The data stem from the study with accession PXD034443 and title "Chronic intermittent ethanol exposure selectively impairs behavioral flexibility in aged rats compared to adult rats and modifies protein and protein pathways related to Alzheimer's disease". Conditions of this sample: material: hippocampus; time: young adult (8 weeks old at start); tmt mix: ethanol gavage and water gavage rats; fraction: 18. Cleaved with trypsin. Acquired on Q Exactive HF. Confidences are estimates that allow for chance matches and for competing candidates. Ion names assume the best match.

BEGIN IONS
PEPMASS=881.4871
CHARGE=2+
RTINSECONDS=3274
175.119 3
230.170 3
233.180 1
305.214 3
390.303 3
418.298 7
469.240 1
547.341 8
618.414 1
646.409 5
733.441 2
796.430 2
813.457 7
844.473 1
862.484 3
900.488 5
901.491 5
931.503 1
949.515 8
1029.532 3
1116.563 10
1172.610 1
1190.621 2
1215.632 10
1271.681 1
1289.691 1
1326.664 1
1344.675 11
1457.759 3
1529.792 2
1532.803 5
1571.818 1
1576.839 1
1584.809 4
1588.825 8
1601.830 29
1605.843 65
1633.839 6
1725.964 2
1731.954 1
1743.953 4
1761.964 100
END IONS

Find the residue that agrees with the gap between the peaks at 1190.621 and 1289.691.
The residue mass of valine (V) is 99.068, which matches the gap of 99.070.

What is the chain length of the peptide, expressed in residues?
It has 14 residues.

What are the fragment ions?
175.12 y1; 305.21 cleaved tag; 390.30 a1; 418.30 b1; 469.24 int(PGSVQ); 547.34 b2; 618.41 a3; 646.41 b3; 733.44 b4; 796.43 y8-NH3; 813.46 y8; 844.47 b5-H2O; 862.48 b5; 900.49 y9; 901.49 y9+i; 931.50 b6-H2O; 949.52 b6; 1029.53 y10; 1116.56 y11; 1172.61 b9-H2O; 1190.62 b9; 1215.63 y12; 1271.68 b10-H2O; 1289.69 b10; 1326.66 y13-H2O; 1344.68 y13; 1761.96 prec

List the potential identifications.
(tmtpro)-LEVSESPGSVQVAR
Estimated confidence: 0.99

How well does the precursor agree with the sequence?
Calculated m/z 881.4869 implies an error of +0.2 ppm.

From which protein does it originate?
Immunoglobulin superfamily member 11 (Igsf11, Q5U2P2), residues 23 to 36.

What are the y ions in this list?
y1, y8, y9, y10, y11, y12 and y13.

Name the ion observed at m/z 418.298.
m/z 418.298 corresponds to b1, i.e. the first residue (L), charge 1+.